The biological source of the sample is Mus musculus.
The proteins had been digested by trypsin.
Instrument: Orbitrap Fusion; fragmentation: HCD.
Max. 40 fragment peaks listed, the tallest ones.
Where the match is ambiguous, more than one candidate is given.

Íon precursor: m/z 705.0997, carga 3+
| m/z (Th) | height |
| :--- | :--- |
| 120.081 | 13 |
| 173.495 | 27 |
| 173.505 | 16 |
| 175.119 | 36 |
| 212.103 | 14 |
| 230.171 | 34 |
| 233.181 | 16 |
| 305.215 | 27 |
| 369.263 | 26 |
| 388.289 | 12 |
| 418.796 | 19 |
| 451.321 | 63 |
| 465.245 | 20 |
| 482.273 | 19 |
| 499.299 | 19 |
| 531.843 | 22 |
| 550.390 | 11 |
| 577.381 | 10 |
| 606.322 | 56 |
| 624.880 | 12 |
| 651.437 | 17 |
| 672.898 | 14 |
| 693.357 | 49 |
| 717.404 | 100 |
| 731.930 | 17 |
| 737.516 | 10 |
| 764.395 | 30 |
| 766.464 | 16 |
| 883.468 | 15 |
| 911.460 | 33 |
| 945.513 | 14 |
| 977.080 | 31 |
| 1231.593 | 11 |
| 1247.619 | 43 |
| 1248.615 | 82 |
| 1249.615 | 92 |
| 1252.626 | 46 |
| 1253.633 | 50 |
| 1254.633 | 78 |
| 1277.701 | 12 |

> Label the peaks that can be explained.
y1+ = 451.32 | y2+ = 550.39 | y3+ = 651.44 | y4+ = 766.46 | y8+ = 1277.70 | b1+ = 737.52 | b1++ = 369.26 | b2++ = 418.80 | b4++ = 531.84 | b5++ = 624.88 | b7++ = 731.93 | intact tag = 305.22

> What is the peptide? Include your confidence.
- (tmtpro)-K(tmtpro)VPEWVDTVK(tmtpro), 0.99

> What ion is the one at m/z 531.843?
At m/z 531.843 the ion is b4++, which denotes the first 4 residues (KVPE), charge 2+.

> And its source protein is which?
Small ribosomal subunit protein eS19 (Rps19, Q9CZX8), residues 29 to 38.

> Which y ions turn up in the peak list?
y1, y2, y3, y4 and y8.